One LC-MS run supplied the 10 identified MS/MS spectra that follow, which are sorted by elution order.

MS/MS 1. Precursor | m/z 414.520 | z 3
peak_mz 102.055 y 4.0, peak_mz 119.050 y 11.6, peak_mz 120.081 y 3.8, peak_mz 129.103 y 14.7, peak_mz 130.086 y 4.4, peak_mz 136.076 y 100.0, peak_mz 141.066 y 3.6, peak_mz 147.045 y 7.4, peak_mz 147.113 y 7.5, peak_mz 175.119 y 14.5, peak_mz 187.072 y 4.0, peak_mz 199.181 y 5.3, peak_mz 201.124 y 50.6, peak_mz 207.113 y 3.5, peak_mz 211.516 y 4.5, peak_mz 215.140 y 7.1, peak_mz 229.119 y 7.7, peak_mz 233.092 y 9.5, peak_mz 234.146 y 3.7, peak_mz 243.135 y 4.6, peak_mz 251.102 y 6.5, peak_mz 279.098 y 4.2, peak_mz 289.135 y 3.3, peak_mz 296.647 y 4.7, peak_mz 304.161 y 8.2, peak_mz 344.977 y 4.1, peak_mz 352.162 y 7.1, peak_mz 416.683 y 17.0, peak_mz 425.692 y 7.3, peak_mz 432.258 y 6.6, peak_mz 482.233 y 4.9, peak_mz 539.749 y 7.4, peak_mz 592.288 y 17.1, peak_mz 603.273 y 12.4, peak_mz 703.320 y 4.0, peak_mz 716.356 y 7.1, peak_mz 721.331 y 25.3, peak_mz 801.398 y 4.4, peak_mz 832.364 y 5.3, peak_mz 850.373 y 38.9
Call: YDIEEC(cam)KER
Reliability: near certain
Modifications: carbamidomethylation on C6
Share of listed intensity explained: 76%
Cleavages seen: 8 of 8
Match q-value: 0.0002
Source protein: DNA-directed RNA polymerase subunit beta (rpoB, Q18CF1)
Species: Clostridioides difficile
Fragment matches: 102.06: E immonium | 136.08: Y immonium | 175.12: y1 | 201.12: internal-DI-CO | 215.14: internal-IE-CO | 229.12: internal-DI | 243.14: internal-IE | 251.10: a2 | 279.10: b2 | 289.14: internal-C(cam)K | 296.65: y4^2+ | 304.16: y2 | 352.16: y5-H2O^2+ | 416.68: y6-H2O^2+ | 425.69: y6^2+ | 432.26: y3 | 482.23: y7^2+ | 539.75: y8^2+ | 592.29: y4 | 703.32: y5-H2O | 721.33: y5 | 832.36: y6-H2O | 850.37: y6

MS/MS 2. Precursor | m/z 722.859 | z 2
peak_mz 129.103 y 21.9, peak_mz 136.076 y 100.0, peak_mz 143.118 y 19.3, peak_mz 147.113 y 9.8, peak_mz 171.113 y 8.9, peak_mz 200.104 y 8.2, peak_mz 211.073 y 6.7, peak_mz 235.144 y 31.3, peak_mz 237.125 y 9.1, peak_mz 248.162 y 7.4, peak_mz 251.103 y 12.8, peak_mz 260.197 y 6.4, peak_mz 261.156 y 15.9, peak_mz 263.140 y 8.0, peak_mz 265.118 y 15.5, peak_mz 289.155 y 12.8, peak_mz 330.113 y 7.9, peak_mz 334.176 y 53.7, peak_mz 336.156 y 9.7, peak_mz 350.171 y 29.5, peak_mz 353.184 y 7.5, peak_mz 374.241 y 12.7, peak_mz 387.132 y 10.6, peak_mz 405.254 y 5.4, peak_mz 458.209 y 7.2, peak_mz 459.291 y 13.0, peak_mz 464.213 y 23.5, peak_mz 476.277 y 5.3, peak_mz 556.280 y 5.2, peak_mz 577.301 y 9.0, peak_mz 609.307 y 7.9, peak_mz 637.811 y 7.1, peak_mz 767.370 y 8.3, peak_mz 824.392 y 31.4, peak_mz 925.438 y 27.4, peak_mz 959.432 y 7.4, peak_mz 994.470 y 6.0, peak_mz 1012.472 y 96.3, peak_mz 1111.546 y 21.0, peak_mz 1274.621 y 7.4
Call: GIYVSTGSAC(cam)SSKK
Reliability: near certain
Modifications: carbamidomethylation on C10
Share of listed intensity explained: 70%
Cleavages seen: 8 of 13
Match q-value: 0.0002
Source protein: Cysteine desulfurase (iscS1, Q189U9)
Species: Clostridioides difficile
Fragment matches: 129.10: y1-H2O | 136.08: Y immonium | 143.12: a2 | 147.11: y1 | 171.11: b2 | 235.14: internal-YV-CO | 263.14: internal-YV | 334.18: b3 | 350.17: internal-YVS | 556.28: y11^2+ | 609.31: y5 | 637.81: y12^2+ | 767.37: y7 | 824.39: y8 | 925.44: y9 | 994.47: y10-H2O | 1012.47: y10 | 1111.55: y11 | 1274.62: y12

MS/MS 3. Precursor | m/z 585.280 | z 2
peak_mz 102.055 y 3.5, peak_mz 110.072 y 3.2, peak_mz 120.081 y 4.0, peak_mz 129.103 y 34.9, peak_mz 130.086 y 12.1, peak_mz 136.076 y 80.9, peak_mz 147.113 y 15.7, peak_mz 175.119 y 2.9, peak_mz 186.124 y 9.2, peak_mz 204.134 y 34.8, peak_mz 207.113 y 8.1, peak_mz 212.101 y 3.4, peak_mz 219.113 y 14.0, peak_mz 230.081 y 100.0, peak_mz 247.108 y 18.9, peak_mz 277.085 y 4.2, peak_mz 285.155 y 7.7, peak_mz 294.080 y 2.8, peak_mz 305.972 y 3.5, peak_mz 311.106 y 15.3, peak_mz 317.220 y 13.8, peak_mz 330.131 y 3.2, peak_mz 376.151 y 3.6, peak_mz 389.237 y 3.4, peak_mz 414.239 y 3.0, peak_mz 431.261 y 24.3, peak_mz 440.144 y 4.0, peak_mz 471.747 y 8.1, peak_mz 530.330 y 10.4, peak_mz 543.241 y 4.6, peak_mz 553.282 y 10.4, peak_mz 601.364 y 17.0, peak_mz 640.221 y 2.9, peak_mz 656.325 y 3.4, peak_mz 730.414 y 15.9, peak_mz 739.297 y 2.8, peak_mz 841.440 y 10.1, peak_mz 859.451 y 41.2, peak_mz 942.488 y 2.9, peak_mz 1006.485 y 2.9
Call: YM(ox)EEAVNIGK
Reliability: near certain
Modifications: oxidation on M2
Share of listed intensity explained: 72%
Cleavages seen: 9 of 9
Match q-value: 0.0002
Source protein: DUF6398 domain-containing protein (CD630_22580, Q185D3)
Species: Clostridioides difficile
Fragment matches: 102.06: E immonium | 129.10: y1-H2O | 130.09: y1-NH3 | 136.08: Y immonium | 147.11: y1 | 186.12: y2-H2O | 204.13: y2 | 247.11: b2-CH4SO | 277.09: internal-M(ox)E | 285.16: internal-AVN | 311.11: b2 | 317.22: y3 | 330.13: internal-EEA | 376.15: b3-CH4SO | 414.24: y4-NH3 | 431.26: y4 | 440.14: b3 | 530.33: y5 | 553.28: prec-CH4SO^2+ | 601.36: y6 | 640.22: b5 | 730.41: y7 | 739.30: b6 | 841.44: y8-H2O | 859.45: y8 | 942.49: y9-CH4SO | 1006.49: y9

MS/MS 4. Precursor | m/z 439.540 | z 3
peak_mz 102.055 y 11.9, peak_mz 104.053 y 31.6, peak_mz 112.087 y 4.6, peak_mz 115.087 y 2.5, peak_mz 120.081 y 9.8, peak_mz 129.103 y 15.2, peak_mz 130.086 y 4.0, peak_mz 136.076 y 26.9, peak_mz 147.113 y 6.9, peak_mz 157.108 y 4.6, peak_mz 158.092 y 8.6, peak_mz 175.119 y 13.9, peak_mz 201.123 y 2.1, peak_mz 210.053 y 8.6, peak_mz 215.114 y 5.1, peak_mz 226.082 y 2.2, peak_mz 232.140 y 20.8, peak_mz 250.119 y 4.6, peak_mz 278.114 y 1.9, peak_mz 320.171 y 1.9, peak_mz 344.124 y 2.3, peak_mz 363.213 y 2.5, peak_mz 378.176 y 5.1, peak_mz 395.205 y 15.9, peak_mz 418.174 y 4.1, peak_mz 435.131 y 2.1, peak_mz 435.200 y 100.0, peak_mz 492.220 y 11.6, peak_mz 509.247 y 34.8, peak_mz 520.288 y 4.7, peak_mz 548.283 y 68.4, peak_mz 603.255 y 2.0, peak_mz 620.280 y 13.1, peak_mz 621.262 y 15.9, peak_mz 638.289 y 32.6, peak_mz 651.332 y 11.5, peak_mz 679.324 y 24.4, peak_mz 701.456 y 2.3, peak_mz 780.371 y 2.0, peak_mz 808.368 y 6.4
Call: RYDLMENYGR
Reliability: near certain
Modifications: none
Share of listed intensity explained: 89%
Cleavages seen: 8 of 9
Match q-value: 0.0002
Source protein: Transcriptional regulator, TPR family (CD630_36680, Q181S0)
Species: Clostridioides difficile
Fragment matches: 102.06: E immonium | 104.05: M immonium | 112.09: R-NH3 immonium | 136.08: Y immonium | 157.11: y1-H2O | 158.09: y1-NH3 | 175.12: y1 | 215.11: y2-NH3 | 232.14: y2 | 250.12: internal-NY-CO | 278.11: internal-NY | 320.17: b2 | 378.18: y3-NH3 | 395.21: y3 | 418.17: b3-NH3 | 435.20: b3 | 492.22: y4-NH3 | 509.25: y4 | 520.29: a4 | 548.28: b4 | 620.28: y5-H2O | 621.26: y5-NH3 | 638.29: y5 | 651.33: a5 | 679.32: b5 | 780.37: a6 | 808.37: b6

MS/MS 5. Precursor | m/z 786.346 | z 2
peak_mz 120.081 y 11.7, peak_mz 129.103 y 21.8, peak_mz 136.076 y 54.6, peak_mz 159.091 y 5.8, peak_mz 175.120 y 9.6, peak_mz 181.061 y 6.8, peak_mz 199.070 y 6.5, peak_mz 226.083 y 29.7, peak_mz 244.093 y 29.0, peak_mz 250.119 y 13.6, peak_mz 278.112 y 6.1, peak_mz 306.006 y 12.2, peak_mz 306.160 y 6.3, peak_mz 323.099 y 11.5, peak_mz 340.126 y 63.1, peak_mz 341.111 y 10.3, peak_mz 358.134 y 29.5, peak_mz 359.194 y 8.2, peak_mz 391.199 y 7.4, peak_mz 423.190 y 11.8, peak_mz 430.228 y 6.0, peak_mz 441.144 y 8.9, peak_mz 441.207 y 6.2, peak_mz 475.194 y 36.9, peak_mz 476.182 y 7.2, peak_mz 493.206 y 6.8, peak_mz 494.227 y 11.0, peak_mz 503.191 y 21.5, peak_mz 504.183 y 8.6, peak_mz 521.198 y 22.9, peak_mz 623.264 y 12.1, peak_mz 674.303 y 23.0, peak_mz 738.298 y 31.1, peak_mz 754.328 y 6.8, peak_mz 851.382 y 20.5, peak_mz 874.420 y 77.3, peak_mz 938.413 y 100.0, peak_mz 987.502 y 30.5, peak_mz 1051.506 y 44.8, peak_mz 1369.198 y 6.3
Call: ENNYISIDEAM(ox)EK
Reliability: near certain
Modifications: oxidation on M11
Share of listed intensity explained: 82%
Cleavages seen: 9 of 12
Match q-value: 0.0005
Source protein: M18 family aminopeptidase (CD630_10720, Q18AS5)
Species: Clostridioides difficile
Fragment matches: 129.10: y1-H2O | 136.08: Y immonium | 226.08: b2-H2O | 244.09: b2 | 250.12: internal-NY-CO | 278.11: internal-NY | 340.13: b3-H2O | 341.11: b3-NH3 | 358.13: b3 | 359.19: y3-CH4SO | 391.20: internal-NYI | 423.19: y3 | 430.23: y4-CH4SO | 493.21: a4 | 494.23: y4 | 503.19: b4-H2O | 521.20: b4 | 623.26: y5 | 674.30: y6-CH4SO | 738.30: y6 | 851.38: y7 | 874.42: y8-CH4SO | 938.41: y8 | 987.50: y9-CH4SO | 1051.51: y9

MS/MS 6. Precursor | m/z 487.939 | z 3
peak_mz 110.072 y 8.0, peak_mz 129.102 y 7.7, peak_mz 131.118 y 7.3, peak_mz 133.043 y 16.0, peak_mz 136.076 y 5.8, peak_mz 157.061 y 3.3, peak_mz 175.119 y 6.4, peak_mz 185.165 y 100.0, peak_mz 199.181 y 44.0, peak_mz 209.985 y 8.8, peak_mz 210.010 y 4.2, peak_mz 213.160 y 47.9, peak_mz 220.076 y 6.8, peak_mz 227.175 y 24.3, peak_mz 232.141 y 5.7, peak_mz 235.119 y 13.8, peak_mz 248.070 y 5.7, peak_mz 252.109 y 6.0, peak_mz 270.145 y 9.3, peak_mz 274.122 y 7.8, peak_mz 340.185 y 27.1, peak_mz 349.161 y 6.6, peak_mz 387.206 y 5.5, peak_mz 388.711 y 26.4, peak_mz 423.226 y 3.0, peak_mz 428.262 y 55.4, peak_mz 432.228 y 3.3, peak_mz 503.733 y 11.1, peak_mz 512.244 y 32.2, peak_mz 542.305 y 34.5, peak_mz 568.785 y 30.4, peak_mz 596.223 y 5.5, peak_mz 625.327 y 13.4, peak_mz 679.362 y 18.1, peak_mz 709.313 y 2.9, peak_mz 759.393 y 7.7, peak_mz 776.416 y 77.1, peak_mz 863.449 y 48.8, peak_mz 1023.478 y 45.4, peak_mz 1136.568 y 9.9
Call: VLILC(cam)SPHNPVGR
Reliability: near certain
Modifications: carbamidomethylation on C5
Share of listed intensity explained: 93%
Cleavages seen: 10 of 12
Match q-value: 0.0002
Source protein: cysteine-S-conjugate beta-lyase (CD630_26960, Q183D0)
Species: Clostridioides difficile
Fragment matches: 110.07: H immonium | 133.04: C(cam) immonium | 175.12: y1 | 185.17: a2 | 199.18: internal-LI-CO | 213.16: b2 | 220.08: internal-C(cam)S-CO | 227.18: internal-LI | 232.14: y2 | 235.12: internal-PH | 248.07: internal-C(cam)S | 252.11: internal-HN | 274.12: internal-LC(cam) | 340.19: y6^2+ | 349.16: internal-PHN | 387.21: internal-ILC(cam) | 388.71: y7^2+ | 423.23: y8-H2O^2+ | 428.26: y4 | 432.23: y8^2+ | 503.73: y9-NH3^2+ | 512.24: y9^2+ | 542.31: y5 | 568.79: y10^2+ | 625.33: y11^2+ | 679.36: y6 | 759.39: y7-NH3 | 776.42: y7 | 863.45: y8 | 1023.48: y9 | 1136.57: y10

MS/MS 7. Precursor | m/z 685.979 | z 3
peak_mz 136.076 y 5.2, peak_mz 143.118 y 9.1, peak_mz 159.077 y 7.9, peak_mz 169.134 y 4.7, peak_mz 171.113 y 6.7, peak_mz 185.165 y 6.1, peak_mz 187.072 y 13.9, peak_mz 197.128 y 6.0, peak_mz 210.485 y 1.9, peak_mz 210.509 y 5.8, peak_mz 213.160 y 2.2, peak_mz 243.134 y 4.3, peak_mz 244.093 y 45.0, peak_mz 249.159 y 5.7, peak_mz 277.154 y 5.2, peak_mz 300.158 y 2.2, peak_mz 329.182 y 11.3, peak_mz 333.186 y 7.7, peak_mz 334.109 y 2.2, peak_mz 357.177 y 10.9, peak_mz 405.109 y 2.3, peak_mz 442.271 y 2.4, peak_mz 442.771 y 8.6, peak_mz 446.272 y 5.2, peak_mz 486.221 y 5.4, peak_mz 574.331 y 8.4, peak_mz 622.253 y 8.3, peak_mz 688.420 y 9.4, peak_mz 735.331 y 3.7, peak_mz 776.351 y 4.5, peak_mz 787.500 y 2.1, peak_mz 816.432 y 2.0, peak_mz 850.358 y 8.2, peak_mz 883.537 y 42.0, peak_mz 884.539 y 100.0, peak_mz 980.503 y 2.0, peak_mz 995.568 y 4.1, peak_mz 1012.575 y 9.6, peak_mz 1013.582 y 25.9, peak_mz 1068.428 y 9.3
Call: IVDAM(ox)TELVSMDIC(cam)EDAK
Reliability: very likely
Modifications: oxidation on M5 and carbamidomethylation on C14
Share of listed intensity explained: 10%
Cleavages seen: 6 of 17
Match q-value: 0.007
Source protein: Pyruvate:ferredoxin oxidoreductase (pfo, Q183B6)
Species: Clostridioides difficile
Fragment matches: 185.17: a2 | 213.16: b2 | 622.25: y5 | 735.33: y6 | 776.35: b7 | 850.36: y7 | 1068.43: y9
Looks chimeric with: DAGLEPVIQITGR, charge 2, m/z 684.88; its peaks: 187.07: b2 | 244.09: b3 | 333.19: y3 | 357.18: b4 | 446.27: y4 | 486.22: b5 | 574.33: y5 | 883.54: y8 | 1012.58: y9

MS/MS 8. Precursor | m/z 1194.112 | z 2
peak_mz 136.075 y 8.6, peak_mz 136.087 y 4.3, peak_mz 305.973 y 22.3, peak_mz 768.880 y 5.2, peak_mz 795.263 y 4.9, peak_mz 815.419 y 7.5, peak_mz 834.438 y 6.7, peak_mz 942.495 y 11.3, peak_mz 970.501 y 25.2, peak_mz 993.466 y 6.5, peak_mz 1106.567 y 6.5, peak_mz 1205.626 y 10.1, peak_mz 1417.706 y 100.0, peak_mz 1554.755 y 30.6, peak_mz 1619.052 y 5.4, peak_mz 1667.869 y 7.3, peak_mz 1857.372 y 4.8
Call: YVGTLGELHPDVIENYNLGQR
Reliability: very likely
Modifications: none
Share of listed intensity explained: 80%
Cleavages seen: 6 of 20
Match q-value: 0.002
Source protein: Phenylalanine--tRNA ligase beta subunit (pheT, Q189P6)
Species: Clostridioides difficile
Fragment matches: 136.08: Y immonium | 768.88: y13-H2O^2+ | 815.42: b8-H2O | 834.44: y14^2+ | 970.50: b9 | 993.47: y8 | 1106.57: y9 | 1205.63: y10 | 1417.71: y12 | 1554.76: y13 | 1667.87: y14

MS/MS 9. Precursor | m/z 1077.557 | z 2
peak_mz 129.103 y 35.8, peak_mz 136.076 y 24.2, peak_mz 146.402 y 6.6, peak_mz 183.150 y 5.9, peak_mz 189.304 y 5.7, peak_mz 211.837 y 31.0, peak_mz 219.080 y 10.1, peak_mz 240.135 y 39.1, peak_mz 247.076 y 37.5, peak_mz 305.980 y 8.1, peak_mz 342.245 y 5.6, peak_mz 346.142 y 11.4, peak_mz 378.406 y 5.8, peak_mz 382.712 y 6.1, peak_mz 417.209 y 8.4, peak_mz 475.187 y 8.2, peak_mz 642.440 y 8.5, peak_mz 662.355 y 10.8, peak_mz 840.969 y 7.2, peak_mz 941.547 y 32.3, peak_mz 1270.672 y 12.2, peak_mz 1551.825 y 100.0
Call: DMVEKPAIEEAPSDIAILGR
Reliability: very likely
Modifications: none
Share of listed intensity explained: 29%
Cleavages seen: 6 of 19
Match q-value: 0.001
Source protein: UTP--glucose-1-phosphate uridylyltransferase (gtaB, Q183E9)
Species: Clostridioides difficile
Fragment matches: 219.08: a2 | 247.08: b2 | 346.14: b3 | 475.19: b4 | 642.44: y6 | 941.55: y9 | 1270.67: y12

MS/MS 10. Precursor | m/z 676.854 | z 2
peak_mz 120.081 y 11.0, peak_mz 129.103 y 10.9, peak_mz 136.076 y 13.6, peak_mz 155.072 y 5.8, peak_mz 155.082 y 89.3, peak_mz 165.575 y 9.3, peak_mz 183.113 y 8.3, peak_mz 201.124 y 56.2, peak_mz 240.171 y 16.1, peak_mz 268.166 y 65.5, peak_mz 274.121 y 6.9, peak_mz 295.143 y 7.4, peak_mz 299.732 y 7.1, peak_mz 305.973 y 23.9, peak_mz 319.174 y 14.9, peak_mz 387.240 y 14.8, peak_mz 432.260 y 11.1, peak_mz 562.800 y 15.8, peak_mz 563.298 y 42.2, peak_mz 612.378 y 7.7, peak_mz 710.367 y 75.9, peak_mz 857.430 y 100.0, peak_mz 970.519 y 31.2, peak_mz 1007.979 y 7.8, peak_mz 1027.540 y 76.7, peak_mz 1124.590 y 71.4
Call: EVPGLFFMLGSR
Reliability: near certain
Modifications: none
Share of listed intensity explained: 83%
Cleavages seen: 8 of 11
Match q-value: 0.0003
Source protein: Peptidase, M20D family (CD630_32210, Q17ZW3)
Species: Clostridioides difficile
Fragment matches: 120.08: F immonium | 155.08: internal-PG | 201.12: a2 | 268.17: internal-PGL | 295.14: internal-FF | 319.17: y3 | 432.26: y4 | 562.80: y10^2+ | 563.30: y5 | 710.37: y6 | 857.43: y7 | 970.52: y8 | 1027.54: y9 | 1124.59: y10

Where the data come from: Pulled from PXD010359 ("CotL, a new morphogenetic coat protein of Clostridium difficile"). Origin (species): Clostridioides difficile 630. The sample: strain: 630; material: spores; extract: total spore proteins, urea 8 M. Peptides were generated by digestion with trypsin. These are HCD spectra acquired on Q Exactive HF.